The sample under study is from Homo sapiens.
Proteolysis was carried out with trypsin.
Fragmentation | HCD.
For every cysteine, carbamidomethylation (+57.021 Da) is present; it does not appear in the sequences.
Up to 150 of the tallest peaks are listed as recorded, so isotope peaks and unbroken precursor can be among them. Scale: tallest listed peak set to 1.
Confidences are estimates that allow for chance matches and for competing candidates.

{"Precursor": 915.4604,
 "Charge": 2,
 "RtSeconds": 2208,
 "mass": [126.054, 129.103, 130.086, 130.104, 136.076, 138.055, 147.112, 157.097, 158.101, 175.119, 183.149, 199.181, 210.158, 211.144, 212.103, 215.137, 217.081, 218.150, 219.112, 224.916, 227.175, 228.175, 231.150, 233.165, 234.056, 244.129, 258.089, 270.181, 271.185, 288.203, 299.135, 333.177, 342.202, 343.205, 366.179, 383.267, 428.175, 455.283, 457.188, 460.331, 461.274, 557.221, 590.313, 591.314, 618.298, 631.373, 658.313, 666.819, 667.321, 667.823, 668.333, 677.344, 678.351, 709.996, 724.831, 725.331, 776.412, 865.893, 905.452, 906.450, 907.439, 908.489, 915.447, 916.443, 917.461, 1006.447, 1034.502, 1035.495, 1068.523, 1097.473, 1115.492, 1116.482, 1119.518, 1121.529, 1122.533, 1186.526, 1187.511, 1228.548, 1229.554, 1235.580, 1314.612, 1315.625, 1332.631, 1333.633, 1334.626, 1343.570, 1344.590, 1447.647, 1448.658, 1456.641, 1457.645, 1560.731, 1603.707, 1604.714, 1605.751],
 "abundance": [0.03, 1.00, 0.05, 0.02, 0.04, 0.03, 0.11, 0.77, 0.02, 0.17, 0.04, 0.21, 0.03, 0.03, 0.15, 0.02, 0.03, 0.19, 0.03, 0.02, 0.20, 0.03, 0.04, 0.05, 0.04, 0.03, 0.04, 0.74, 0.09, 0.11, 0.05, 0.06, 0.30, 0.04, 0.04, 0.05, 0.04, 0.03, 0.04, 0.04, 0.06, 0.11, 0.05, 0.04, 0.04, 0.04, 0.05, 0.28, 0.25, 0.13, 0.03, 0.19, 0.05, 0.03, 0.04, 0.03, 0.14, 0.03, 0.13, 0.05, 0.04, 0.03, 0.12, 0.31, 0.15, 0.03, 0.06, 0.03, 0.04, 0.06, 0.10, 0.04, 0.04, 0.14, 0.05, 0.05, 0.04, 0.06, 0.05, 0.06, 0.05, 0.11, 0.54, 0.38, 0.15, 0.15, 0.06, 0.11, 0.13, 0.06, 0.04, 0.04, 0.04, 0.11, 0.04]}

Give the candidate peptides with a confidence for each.
(+43.01)-ILLDPNSEEVSEKDAK
Match confidence: very strong

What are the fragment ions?
* 129.103 = a1
* 157.097 = b1
* 270.181 = b2
* 1332.631 = y12
* 1333.633 = y12+i
* 342.202 = internal-LLD
* 666.819 = y12^2
* 667.321 = y12^2+i
* 199.181 = internal-LL-28
* 227.175 = internal-LL
* 677.344 = y6
* 218.150 = y2
* 1334.626 = y12+2i
* 212.103 = internal-PN
* 776.412 = y7
* 1121.529 = y10
* 667.823 = y12^2+2i
* 905.452 = y8
* 1448.658 = y13+i
* 557.221 = internal-PNSEE
* 1447.647 = y13
* 1315.625 = y12-17
* 147.112 = y1
* 271.185 = b2+i
* 1235.580 = y11
* 333.177 = y3
* 461.274 = y4
* 1034.502 = y9
* 1314.612 = y12-18
* 130.086 = y1-17
* 678.351 = y6+i
* 590.313 = y5
* 906.450 = y8+i
* 1122.533 = y10+i
* 383.267 = b3
* 658.313 = y12-17^2
* 299.135 = internal-PNS
* 428.175 = internal-PNSE
* 591.314 = y5+i
* 907.439 = b8-18
* 618.298 = y11^2
* 343.205 = internal-LLD+i
* 1560.731 = y14
* 217.081 = internal-SE
* 244.129 = internal-KD
* 130.104 = a1+i
* 158.101 = b1+i

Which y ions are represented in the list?
y1, y2, y3, y4, y5, y6, y7, y8, y9, y10, y11, y12, y13 and y14.

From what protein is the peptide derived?
SWI/SNF-related matrix-associated actin-dependent regulator of chromatin subfamily A member 2 (SMARCA2, P51531), residues 660 to 675.